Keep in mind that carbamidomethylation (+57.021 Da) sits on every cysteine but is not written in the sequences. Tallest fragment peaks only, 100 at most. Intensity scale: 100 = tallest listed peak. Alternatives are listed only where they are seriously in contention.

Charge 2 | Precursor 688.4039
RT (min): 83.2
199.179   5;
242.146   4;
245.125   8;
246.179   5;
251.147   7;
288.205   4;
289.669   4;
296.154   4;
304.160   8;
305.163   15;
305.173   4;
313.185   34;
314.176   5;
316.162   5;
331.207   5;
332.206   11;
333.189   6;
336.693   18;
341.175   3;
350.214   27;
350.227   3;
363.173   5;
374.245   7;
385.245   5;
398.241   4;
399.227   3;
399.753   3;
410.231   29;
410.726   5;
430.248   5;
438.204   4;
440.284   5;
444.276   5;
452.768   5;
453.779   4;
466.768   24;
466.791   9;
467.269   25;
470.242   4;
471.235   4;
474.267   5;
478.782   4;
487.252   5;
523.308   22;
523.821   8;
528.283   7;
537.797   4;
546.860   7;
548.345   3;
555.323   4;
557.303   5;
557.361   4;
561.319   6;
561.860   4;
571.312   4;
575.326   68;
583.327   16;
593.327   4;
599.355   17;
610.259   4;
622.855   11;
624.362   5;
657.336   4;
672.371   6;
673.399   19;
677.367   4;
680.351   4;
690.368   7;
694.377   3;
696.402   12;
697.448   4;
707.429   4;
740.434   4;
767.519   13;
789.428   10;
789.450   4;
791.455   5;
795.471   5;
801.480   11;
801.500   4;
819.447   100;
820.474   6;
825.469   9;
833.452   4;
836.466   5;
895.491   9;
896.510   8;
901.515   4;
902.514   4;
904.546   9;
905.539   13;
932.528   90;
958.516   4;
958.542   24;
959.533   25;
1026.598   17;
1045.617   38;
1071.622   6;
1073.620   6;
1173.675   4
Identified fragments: 444.276 y4 | 557.361 y5 +L | 801.480 y7 +PF | 1026.598 y10 +PGA | 251.147 b2 +HL | 350.214 b3 +V | 575.326 b6 +PGA | 672.371 b7 +P | 336.693 b7++ | 819.447 b8 +F | 410.231 b8++ | 932.528 b9 +L | 466.768 b9++ | 1045.617 b10 +L | 523.308 b10++ | 1173.675 b11 +Q | 622.855 b12++ +A | 313.185 y3-H2O | 332.206 b3-H2O | 791.455 a8 | 242.146 internal LQ | 245.125 internal PF | 316.162 internal APF | 467.269 b9++ iso1
Peptide: HLVPGAPFLLQAL [0.99]
Modifications: none
Molecular formula: C67H106N16O15
Calculated mass: 1374.8024 Da
Precursor error: -6.6 ppm
Matched intensity: 54%
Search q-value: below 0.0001
Observed mass: 1374.793 Da
Cleavage: one end was not made by the enzyme
Order taken from the database: H1-L2, P4-A6

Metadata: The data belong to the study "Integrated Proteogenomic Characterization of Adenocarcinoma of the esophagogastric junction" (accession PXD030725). Derived from Homo sapiens. Recorded for this sample: material: esophagogastric junction tissue. The enzyme used for digestion was trypsin. MS used: autoflex.